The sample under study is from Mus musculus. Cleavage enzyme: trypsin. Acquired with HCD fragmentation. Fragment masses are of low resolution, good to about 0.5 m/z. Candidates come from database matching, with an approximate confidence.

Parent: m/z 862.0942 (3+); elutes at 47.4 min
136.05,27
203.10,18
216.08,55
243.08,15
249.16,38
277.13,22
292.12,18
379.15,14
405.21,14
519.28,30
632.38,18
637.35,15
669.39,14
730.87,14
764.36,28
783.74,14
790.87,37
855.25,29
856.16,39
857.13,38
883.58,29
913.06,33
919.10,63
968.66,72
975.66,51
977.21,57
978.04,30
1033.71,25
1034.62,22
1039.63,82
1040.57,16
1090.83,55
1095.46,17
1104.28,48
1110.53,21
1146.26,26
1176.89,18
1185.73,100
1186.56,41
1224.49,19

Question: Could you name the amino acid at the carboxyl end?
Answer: Residue: serine (S).

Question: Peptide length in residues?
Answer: 24 residues.

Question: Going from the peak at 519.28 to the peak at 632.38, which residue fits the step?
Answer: Taking the difference yields 113.10, in agreement with leucine or isoleucine (L/I), residue mass 113.08.

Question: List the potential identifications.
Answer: IYQNIQDGSLDLNAAESGVQHKPS
Conf.: 99%
Runners-up: nothing close

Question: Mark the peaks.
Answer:
  136.05 Y immonium
  203.10 y2
  249.16 a2
  277.13 b2
  405.21 b3
  519.28 b4
  632.38 b5
  669.39 y13++
  764.36 b14-H2O++ or y22-H2O+++
  783.74 y15++
  855.25 y17++
  913.06 y18++
  968.66 y9
  977.21 y19++
  1033.71 y20++
  1039.63 y10
  1040.57 y10 isotope
  1090.83 y21++
  1110.53 y11
  1224.49 y12